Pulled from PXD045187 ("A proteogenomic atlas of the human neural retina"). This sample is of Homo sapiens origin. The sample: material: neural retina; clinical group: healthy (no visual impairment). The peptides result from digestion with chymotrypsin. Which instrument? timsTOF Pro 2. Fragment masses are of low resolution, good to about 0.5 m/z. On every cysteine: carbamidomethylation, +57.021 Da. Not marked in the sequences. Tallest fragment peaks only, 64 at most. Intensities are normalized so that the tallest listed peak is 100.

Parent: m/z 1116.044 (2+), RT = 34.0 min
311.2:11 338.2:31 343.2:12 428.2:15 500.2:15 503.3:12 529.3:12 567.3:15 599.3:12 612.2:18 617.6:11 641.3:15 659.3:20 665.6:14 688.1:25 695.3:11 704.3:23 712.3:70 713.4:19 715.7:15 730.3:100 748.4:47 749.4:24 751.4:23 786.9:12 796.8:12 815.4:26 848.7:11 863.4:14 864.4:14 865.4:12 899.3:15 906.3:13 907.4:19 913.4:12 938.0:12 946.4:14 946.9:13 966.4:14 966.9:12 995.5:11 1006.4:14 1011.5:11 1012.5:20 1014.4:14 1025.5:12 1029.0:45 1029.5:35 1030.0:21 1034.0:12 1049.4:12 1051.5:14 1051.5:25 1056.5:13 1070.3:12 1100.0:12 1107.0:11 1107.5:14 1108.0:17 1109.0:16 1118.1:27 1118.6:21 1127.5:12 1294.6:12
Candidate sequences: {"SSPVNSSAPLAEDIDPELARY": 0.90}
Formula: C96H151N25O36 | Bonds covered: 7 of 20 | Protein's organism: Homo sapiens | Neutral mass: 2230.073 Da | Residues the ladder does not order: P3-S7, P9-A11, E12-I14, P16-A19, R20-Y21
Marked peaks:
m/z 338.2: y2
m/z 343.2: a4
m/z 641.3: b7-H2O
m/z 659.3: b7
m/z 712.3: b8-H2O
m/z 730.3: b8
m/z 748.4: y6
m/z 749.4: y6 iso1
m/z 751.4: y13^2+
m/z 786.9: y14^2+
m/z 863.4: y7
m/z 1011.5: b11
m/z 1029.0: y19^2+
m/z 1107.0: prec-H2O^2+